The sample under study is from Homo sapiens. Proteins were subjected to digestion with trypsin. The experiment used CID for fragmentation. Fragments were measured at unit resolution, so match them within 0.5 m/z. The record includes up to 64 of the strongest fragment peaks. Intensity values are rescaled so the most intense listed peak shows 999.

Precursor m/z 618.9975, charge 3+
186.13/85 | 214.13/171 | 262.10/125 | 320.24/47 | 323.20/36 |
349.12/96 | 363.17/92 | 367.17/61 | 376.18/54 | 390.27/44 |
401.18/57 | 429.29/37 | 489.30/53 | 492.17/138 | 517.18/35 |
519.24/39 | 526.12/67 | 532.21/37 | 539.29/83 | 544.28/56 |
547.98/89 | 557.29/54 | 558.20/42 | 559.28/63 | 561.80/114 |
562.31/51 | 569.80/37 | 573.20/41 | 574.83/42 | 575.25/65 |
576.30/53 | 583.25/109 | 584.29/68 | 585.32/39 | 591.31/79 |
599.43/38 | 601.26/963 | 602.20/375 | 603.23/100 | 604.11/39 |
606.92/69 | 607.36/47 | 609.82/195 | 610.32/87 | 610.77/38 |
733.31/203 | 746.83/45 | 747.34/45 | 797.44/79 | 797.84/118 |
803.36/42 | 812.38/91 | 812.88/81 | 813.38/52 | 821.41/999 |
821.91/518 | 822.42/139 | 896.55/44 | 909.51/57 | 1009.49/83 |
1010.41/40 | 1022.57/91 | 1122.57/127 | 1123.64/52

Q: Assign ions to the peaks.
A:
262.10  y(2) +SR
363.17  y(3) +T
492.17  y(4) +E
733.31  y(6) +IQ
367.17  y(6)++
821.41  y(14)++
214.13  b(2) +NV
539.29  b(5) +PLD
896.55  b(8) +EID
1009.49  b(9) +L
1122.57  b(10) +L
561.80  b(10)++
746.83  b(13)++ +IQE
797.84  b(14)++ +T
812.38  y(14)-H2O++
186.13  a(2)
609.82  b(11)-H2O++ or b(11)-NH3++
1010.41  b(9) isotope
1123.64  b(10) isotope

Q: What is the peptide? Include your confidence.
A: NVPLDEIDLLIQETSR (confident, 99%)